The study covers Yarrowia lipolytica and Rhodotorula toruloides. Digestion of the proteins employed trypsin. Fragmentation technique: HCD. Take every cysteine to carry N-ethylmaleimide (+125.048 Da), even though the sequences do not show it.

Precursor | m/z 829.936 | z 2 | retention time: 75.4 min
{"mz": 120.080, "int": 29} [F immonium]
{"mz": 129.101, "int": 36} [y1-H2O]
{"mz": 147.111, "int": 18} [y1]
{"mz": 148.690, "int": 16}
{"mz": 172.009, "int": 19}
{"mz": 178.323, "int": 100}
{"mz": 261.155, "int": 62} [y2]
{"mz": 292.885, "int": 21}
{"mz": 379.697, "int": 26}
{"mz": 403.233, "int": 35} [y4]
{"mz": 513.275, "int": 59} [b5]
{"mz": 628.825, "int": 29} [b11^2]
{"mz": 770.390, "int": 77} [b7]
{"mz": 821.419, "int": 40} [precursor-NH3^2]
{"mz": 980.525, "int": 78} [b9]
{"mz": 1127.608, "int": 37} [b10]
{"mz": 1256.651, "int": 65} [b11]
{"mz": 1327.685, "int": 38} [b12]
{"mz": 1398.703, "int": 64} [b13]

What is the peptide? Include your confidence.
RGALDWAPIFEAANK (0.99)